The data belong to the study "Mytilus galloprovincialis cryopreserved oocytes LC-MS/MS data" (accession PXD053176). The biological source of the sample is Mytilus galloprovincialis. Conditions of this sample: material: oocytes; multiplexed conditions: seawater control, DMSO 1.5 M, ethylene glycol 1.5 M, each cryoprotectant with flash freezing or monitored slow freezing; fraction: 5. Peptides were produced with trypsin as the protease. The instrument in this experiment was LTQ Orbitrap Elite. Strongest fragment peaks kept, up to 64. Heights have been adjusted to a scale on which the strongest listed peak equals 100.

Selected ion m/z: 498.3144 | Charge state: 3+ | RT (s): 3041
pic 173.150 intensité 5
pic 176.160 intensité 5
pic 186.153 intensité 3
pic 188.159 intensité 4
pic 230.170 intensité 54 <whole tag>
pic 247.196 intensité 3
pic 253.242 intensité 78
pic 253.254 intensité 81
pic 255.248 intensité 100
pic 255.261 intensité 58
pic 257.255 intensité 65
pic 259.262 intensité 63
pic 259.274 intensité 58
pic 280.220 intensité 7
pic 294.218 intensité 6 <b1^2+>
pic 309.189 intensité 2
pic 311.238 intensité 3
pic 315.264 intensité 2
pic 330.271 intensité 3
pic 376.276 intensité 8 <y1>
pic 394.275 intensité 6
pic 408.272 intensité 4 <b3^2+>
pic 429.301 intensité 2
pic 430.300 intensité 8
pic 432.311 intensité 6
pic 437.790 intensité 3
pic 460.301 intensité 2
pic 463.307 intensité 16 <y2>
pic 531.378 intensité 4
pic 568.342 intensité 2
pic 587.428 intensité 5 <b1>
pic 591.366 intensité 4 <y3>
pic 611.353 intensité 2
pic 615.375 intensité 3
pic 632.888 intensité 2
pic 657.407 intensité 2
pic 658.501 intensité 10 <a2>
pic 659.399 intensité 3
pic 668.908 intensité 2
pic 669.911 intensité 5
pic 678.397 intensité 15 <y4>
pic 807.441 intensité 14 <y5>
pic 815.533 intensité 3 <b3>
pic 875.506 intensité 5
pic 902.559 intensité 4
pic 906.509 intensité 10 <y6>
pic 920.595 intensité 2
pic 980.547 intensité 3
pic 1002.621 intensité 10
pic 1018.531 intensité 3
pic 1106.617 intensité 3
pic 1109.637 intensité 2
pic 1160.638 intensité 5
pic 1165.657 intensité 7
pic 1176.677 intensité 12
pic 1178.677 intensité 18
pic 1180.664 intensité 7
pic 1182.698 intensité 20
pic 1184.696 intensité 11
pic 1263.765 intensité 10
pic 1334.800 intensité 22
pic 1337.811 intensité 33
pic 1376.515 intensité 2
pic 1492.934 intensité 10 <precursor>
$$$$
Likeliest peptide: [TMT6plex]-K[TMT6plex]VESQSK[TMT6plex] (90%)
Mods: a TMT 6/10/11-plex tag on the N-terminus, a TMT 6/10/11-plex tag on K1 and a TMT 6/10/11-plex tag on K7
Formula: C57[13C]12H120N13[15N]3O19
Intensity explained: 17%
Cleavages seen: 6 of 6
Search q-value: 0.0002
Protein: MICOS complex subunit MIC60 (MGAL_10B032260, A0A8B6F587)
Precursor neutral mass: 1491.921 Da
Stretches of unproven order: none